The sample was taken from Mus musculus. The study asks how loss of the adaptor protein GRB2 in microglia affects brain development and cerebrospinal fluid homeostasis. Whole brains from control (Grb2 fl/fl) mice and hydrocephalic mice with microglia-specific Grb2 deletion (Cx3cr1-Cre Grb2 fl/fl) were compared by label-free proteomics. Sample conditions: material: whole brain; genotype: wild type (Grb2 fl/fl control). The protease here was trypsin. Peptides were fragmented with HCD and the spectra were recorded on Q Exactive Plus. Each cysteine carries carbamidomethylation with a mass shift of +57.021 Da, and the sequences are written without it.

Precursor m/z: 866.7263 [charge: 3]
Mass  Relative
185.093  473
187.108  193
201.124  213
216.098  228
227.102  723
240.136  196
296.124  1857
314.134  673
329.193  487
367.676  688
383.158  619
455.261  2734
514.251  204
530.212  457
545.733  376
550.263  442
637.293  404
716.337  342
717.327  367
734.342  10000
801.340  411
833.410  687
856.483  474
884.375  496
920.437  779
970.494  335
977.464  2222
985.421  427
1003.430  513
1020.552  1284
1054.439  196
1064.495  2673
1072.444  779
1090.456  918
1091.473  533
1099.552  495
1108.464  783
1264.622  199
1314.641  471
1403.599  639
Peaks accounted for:
550.263  y6
637.293  y7 +S
734.342  y8 +P
367.676  y8^2
833.410  y9 +V
920.437  y10 +S
977.464  y11 +G
1064.495  y12 +S
1264.622  y14 +SI
185.093  b2 +SP
530.212  b5 +SEE
1108.464  b11
716.337  y8-H2O
717.327  y8-NH3
383.158  b4-H2O
801.340  b8-H2O
1003.430  b10-H2O
1090.456  b11-H2O
1403.599  b14-H2O
187.108  SV internal
201.124  SI internal
227.102  PE internal
296.124  PSE-H2O internal
314.134  PSE internal
514.251  PESIS internal
Plausible peptides:
1. SPSEESTTTTSPESISGSVPSSGSSGR - 90%
Calculated mass: 2597.1576 Da | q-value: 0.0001 | Protein: UV excision repair protein RAD23 homolog A (Rad23a, P54726) | Order not fixed by the main ion series: S1-P2, S3-E5, S6-S11, P12-E13, S14-I15, S22-R27